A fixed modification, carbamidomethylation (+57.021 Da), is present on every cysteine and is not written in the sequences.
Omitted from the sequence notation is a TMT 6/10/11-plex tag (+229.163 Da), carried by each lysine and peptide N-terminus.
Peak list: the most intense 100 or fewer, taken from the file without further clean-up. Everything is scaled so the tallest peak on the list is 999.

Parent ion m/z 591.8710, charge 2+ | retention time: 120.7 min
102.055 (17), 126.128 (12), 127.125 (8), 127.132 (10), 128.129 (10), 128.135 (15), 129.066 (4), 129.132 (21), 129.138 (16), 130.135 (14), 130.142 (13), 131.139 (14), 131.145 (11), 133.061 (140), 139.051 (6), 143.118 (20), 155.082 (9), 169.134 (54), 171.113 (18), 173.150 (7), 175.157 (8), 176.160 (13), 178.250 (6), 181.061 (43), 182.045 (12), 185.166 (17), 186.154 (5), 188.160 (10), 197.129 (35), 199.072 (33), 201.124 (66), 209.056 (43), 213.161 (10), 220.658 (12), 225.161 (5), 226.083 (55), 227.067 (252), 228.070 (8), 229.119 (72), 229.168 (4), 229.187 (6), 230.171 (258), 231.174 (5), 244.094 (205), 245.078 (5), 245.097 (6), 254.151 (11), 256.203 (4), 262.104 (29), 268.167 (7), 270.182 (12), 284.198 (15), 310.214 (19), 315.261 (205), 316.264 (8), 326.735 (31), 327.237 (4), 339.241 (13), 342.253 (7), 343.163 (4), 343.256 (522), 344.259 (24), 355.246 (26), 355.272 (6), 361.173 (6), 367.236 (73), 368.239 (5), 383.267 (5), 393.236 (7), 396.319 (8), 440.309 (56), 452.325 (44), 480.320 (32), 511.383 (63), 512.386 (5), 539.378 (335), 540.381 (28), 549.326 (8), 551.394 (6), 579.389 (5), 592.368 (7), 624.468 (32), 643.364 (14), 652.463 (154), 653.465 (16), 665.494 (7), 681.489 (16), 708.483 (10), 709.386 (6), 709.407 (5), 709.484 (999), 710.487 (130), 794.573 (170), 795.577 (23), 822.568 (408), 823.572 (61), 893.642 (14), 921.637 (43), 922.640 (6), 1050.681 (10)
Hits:
#1 IPVLGLVEN (prob. 99%)
Mods: only the fixed ones | Monoisotopic mass: 1181.7223 Da | Error: +4.4 ppm | Matched intensity: 86% | Cleavages seen: 8 of 8 | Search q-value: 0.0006 | Species: Desulfitobacterium hafniense | Measured neutral mass: 1181.727 Da | Cleavage: one end was not made by the enzyme | Stretches of unproven order: none
Annotation: 102.06 (imm(E)) | 126.13 (tag reporter) | 127.13 (tag reporter) | 127.13 (tag reporter) | 128.13 (tag reporter) | 128.14 (tag reporter) | 129.13 (tag reporter) | 129.14 (tag reporter) | 130.14 (tag reporter) | 130.14 (tag reporter) | 131.14 (tag reporter) | 131.15 (tag reporter) | 133.06 (y1) | 143.12 (int LG-CO) | 169.13 (int PV-CO) | 171.11 (int LG) | 185.17 (int VL-CO) | 197.13 (int PV) | 201.12 (int VE-CO) | 213.16 (int VL) | 229.12 (int VE) | 230.17 (tag ion) | 231.17 (tag ion isotope) | 244.09 (y2-H2O) | 245.08 (y2-NH3) | 245.10 (y2-H2O isotope) | 262.10 (y2) | 270.18 (int VLG) | 284.20 (int LGL) | 310.21 (int PVL) | 315.26 (a1) | 316.26 (a1 isotope) | 343.16 (y3-H2O) | 343.26 (b1) | 344.26 (b1 isotope) | 361.17 (y3) | 367.24 (int PVLG) | 368.24 (int PVLG isotope) | 383.27 (int VLGL) | 440.31 (b2) | 480.32 (int PVLGL) | 511.38 (a3) | 512.39 (a3 isotope) | 539.38 (b3) | 540.38 (b3 isotope) | 579.39 (int PVLGLV) | 624.47 (a4) | 652.46 (b4) | 653.47 (b4 isotope) | 681.49 (a5) | 709.48 (b5) | 710.49 (b5 isotope) | 794.57 (a6) | 795.58 (a6 isotope) | 822.57 (b6) | 823.57 (b6 isotope) | 893.64 (a7) | 921.64 (b7) | 922.64 (b7 isotope) | 1050.68 (b8)

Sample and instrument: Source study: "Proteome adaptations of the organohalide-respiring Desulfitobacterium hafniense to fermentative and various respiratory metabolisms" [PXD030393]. In terms of species, the sample is from Desulfitobacterium hafniense DCB-2. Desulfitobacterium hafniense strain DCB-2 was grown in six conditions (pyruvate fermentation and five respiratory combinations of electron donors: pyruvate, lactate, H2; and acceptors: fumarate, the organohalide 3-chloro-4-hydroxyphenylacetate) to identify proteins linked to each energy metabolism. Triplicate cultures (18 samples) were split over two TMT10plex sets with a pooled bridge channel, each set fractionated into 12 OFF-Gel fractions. Conditions of this sample: strain: DCB-2; material: cells; extract: OFF-Gel peptide fraction; fraction: 01. The proteins had been digested by trypsin. Measured on Orbitrap Fusion Lumos (HCD).